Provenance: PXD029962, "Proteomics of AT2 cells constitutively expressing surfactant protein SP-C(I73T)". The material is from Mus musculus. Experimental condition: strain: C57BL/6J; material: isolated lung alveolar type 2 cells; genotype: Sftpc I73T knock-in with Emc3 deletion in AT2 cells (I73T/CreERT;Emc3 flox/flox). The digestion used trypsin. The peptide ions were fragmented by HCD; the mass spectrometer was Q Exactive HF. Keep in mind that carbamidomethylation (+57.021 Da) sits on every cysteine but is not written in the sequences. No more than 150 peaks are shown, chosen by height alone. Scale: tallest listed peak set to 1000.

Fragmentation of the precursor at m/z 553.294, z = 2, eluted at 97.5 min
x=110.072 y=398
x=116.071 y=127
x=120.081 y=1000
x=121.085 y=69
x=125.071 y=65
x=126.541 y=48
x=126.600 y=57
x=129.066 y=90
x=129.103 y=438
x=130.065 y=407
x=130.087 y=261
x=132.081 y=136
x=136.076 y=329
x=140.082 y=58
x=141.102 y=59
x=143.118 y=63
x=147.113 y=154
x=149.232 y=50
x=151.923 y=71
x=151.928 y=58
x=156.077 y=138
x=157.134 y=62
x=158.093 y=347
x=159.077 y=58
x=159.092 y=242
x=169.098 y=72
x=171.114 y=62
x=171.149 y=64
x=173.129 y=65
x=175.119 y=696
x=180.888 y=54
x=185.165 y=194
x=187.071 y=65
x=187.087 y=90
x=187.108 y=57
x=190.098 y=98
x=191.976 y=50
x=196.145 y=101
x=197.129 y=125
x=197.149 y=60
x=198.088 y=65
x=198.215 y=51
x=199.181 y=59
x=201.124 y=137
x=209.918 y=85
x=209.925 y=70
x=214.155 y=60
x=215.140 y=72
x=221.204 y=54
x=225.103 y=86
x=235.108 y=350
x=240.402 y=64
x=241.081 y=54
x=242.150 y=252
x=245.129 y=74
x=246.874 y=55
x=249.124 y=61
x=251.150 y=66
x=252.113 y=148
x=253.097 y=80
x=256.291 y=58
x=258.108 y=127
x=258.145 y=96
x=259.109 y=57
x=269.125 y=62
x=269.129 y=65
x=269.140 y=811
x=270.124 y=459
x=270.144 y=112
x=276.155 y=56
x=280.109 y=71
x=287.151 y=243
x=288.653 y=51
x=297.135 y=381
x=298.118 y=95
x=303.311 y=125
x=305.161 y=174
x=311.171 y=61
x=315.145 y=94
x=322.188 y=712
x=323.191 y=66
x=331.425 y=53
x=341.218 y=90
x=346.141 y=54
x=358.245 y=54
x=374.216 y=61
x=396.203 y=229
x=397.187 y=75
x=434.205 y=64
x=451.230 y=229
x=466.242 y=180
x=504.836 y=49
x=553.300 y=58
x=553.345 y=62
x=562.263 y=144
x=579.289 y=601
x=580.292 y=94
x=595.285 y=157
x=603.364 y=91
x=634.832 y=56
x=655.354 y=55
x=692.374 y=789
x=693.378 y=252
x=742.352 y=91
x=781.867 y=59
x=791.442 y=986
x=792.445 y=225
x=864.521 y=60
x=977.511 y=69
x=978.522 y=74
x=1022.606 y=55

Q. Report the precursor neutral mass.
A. 1104.573 Da, found by subtracting 1.00728 from the m/z and multiplying the difference by 2.

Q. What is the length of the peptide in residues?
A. Residue count: 8.

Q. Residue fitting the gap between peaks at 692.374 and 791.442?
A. The residue matching the gap of 99.068 is valine (V), residue mass 99.068.

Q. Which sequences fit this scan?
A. QWVIQEFR
How sure: 99%

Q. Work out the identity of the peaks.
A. 120.081 imm. F; 791.442 y6; 692.374 y5; 322.188 y2; 175.119 y1; 579.289 y4; 297.135 b2-H2O; 158.093 y1-NH3; 693.378 y5 isotope; 242.150 internal IQ; 287.151 a2; 159.092 imm. W; 396.203 b3-H2O; 451.230 y3; 792.445 y6 isotope; 305.161 y2-NH3; 562.263 y4-NH3; 258.108 internal QE; 298.118 b2-NH3; 315.145 b2; 580.292 y4 isotope; 341.218 internal VIQ; 397.187 b3-NH3; 121.085 imm. F isotope; 323.191 y2 isotope; 434.205 y3-NH3; 214.155 internal IQ-CO; 655.354 b5